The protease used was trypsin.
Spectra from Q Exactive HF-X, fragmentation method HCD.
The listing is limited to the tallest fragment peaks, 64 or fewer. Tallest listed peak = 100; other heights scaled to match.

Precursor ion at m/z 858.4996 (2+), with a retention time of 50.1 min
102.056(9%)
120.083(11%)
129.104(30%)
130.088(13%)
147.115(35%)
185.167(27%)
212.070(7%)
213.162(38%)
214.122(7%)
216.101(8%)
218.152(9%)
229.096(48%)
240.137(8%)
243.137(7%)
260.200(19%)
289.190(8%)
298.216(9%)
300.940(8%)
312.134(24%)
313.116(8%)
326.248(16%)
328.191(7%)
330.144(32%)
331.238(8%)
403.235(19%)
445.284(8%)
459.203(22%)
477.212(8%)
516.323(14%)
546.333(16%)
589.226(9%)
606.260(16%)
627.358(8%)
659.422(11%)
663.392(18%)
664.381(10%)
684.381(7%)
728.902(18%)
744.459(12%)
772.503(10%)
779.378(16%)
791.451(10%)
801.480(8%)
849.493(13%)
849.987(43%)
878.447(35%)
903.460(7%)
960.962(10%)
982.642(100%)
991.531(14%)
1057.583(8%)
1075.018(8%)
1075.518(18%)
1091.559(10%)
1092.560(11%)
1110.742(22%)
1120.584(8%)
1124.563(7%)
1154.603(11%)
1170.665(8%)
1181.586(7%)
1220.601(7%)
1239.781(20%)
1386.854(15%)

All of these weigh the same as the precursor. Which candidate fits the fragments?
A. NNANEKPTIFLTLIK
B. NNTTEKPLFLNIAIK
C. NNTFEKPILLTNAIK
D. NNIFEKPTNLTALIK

Final answer: C, NNTFEKPILLTNAIK. Count of matched b and y ions: 6 for A, 9 for B, 20 for C and 7 for D.

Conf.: very strong, 99%
Explained peaks:
* 147.115 = y1
* 260.200 = y2
* 331.238 = y3
* 445.284 = y4
* 546.333 = y5
* 659.422 = y6
* 772.503 = y7
* 982.642 = y9
* 1110.742 = y10
* 1239.781 = y11
* 1386.854 = y12
* 744.459 = y13²⁺
* 801.480 = y14²⁺
* 229.096 = b2
* 330.144 = b3
* 477.212 = b4
* 606.260 = b5
* 1057.583 = b9
* 1170.665 = b10
* 728.902 = b13²⁺
* 129.104 = y1-H2O
* 130.088 = y1-NH3
* 212.070 = b2-NH3
* 312.134 = b3-H2O
* 313.116 = b3-NH3
* 459.203 = b4-H2O
* 627.358 = b11-H2O²⁺
* 684.381 = b12-H2O²⁺
* 849.493 = p-H2O²⁺
* 849.987 = p-NH3²⁺
* 216.101 = internal NT
* 102.056 = Imm-E
* 120.083 = Imm-F